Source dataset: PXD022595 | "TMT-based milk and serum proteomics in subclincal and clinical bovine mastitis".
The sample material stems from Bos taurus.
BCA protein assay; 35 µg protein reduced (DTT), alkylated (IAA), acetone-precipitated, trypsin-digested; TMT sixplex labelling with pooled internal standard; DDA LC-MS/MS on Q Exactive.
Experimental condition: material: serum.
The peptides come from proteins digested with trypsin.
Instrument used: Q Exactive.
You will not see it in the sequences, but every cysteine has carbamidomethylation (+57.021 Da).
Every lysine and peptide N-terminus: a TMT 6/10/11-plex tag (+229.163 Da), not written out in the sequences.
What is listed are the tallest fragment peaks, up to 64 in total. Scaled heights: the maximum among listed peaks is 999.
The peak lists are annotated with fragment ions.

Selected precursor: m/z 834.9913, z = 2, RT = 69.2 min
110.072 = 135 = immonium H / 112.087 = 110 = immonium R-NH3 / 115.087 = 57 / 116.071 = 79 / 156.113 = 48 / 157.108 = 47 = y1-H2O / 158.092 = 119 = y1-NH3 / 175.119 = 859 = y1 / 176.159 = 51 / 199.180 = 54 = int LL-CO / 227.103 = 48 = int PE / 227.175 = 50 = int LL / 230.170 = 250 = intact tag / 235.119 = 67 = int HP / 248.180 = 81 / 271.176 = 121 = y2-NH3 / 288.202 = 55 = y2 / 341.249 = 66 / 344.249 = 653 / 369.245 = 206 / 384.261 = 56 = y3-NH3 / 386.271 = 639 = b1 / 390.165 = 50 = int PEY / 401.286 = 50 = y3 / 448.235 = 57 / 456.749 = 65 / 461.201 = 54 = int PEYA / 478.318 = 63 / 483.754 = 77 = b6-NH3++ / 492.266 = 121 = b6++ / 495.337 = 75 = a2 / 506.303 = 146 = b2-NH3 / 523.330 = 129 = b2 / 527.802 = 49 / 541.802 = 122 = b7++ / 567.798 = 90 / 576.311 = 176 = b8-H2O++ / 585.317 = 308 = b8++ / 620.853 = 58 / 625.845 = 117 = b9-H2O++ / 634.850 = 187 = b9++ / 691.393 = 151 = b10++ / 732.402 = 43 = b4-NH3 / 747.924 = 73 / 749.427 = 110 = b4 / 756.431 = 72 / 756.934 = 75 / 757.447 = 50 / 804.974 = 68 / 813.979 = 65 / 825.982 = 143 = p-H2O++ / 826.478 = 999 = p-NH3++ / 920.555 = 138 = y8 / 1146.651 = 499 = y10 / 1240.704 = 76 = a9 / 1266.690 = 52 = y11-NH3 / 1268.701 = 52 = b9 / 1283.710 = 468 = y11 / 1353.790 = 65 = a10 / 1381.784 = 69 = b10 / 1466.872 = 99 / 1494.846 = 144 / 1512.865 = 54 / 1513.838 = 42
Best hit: RHPEYAVSVLLR, 99%
PTMs: only the fixed ones | Theoretical neutral mass: 1667.9674 Da | Mass error: +0.4 ppm | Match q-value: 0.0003 | From protein: Albumin (ALB, P02769) | Organism: Bos taurus | Measured neutral mass: 1667.968 Da | Residues the ladder does not order: P3-E4, Y5-A6